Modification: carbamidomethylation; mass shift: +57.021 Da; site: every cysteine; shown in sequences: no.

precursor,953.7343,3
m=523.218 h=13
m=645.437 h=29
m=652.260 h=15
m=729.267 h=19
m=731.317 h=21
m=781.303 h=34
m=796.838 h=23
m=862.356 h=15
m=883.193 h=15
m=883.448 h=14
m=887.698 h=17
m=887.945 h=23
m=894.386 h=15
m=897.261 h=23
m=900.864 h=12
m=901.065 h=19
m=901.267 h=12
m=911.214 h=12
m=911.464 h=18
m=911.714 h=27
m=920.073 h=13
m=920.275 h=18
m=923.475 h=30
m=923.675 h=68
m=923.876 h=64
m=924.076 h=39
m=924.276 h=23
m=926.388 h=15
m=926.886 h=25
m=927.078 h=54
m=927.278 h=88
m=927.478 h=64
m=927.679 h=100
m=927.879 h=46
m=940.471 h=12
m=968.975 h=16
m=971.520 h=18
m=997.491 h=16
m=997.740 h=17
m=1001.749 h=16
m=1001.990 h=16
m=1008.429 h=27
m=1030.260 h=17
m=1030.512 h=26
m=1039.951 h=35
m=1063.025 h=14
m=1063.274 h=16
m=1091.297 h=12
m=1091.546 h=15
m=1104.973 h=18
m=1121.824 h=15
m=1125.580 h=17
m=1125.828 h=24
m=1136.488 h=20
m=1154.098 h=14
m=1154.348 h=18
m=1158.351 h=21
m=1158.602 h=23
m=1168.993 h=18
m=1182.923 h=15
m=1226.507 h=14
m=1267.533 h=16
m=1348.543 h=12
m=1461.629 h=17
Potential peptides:
1. DYQNEGHELFDIMMQNIEEDTCK | 90%
Modifications: only the fixed ones
Chemical formula: C119H179N31O45S3
Mass error: -0.8 ppm
Explained intensity: 22%
Backbone bonds with an ion: 10 of 22
From protein: Protein translocase subunit SecA 1 (secA1, Q99VM2)
Species: Staphylococcus aureus
Observed mass: 2858.181 Da
Order taken from the database: D1-D11, T21-K23
Fragment assignments:
523.218,y(4)
652.260,y(5)
781.303,y(6)
894.386,y(7)
1008.429,y(8)
1136.488,y(9)
1267.533,y(10)
1348.543,b(11)
1461.629,b(12)
731.317,b(12)++
796.838,b(13)++
862.356,b(14)++
926.388,b(15)++
1039.951,b(17)++
1168.993,b(19)++
1226.507,b(20)++
926.886,b(15)++ iso1

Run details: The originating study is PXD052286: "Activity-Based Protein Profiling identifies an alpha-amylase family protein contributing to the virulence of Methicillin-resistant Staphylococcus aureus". Sample organism: Staphylococcus aureus. Activity-based protein profiling was used to find active retaining glycosidases in methicillin-resistant Staphylococcus aureus as possible drug targets. Live USA300 JE2 cells were labelled with a cocktail of three biotinylated glycosidase probes or with DMSO vehicle, in three biological replicates, and the probe-bound proteins were enriched on streptavidin and identified by LC-MS/MS. Candidate enzymes were then tested by CRISPRi silencing for growth, biofilm formation and virulence. Digestion was done with trypsin. Spectra from LTQ Orbitrap, fragmentation method CID.